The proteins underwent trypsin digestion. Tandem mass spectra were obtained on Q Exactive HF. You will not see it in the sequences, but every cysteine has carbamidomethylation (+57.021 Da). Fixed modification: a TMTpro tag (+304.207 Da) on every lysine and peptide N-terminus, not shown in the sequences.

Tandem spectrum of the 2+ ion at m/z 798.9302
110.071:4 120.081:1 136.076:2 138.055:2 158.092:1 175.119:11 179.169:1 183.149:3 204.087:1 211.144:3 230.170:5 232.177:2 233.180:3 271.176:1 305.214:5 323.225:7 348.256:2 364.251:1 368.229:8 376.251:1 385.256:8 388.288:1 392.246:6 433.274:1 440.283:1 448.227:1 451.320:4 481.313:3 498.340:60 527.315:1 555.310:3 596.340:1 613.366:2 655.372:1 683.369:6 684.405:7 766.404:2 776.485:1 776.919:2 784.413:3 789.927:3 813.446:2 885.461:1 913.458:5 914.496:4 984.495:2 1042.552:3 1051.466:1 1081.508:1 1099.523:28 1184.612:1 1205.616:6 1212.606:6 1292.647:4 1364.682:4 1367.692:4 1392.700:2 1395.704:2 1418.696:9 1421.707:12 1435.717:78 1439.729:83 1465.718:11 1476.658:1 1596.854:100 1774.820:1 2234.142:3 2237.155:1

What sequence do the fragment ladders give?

The precursor ion (m/z 798.9302, charge 2+) has a neutral mass of 1595.846 Da.

y ladder from the C-terminus, baseline water + proton = 19.018:
y1 175.119: +156.101 = R
y3 385.256: +210.137 = a mass that would fit L/I + P
y4 498.340: +113.084 = L/I
y5 613.366: +115.026 = D
y6 684.405: +71.039 = A
y7 813.446: +129.041 = E
y8 914.496: +101.050 = T
y9 1042.552: +128.056 = Q
y10 1205.616: +163.064 = Y
From the end of the y ladder to the whole peptide (MH+): 391.24 = S with the terminal +304.21

b-ion series, N-terminus onward, starting at 1.007 (a proton):
b1 392.246: +391.239 = S with the terminal +304.21
b2 555.310: +163.064 = Y
b3 683.369: +128.059 = Q
b4 784.413: +101.044 = T
b5 913.458: +129.045 = E
b6 984.495: +71.037 = A
b7 1099.523: +115.028 = D
b8 1212.606: +113.083 = L/I
Last b -> MH+ - H2O (whole peptide): 366.24 = a gap that this step does not resolve

The steps fix SYQTEADL(210.137 Da)R, where a mass stands for residues that they leave open. L is written for L/I.

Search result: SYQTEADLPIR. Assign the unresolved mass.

210.137 Da is PI, whose residues add up to 210.137.
Total: 1595.848 Da calculated, 1595.846 Da from the precursor.

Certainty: almost certain, 99%
What each peak is: y(1) +R 175.119 | y(3) +PI 385.256 | y(4) +L 498.340 | y(5) +D 613.366 | y(6) +A 684.405 | y(7) +E 813.446 | y(8) +T 914.496 | y(9) +Q 1042.552 | y(10) +Y 1205.616 | b(1) +S 392.246 | b(2) +Y 555.310 | b(3) +Q 683.369 | b(4) +T 784.413 | b(5) +E 913.458 | b(6) +A 984.495 | b(7) +D 1099.523 | b(8) +L 1212.606 | y(1)-NH3 158.092 | y(2)-NH3 271.176 | y(3)-NH3 368.229 | y(4)-NH3 481.313 | y(5)-NH3 596.340 | b(4)-H2O 766.404 | b(7)-H2O 1081.508 | a(1) 364.251 | a(2) 527.315 | a(3) 655.372 | a(5) 885.461 | a(8) 1184.612 | parent-H2O^2 789.927 | parent 1596.854 | immonium Y 136.076 | tag ion 305.214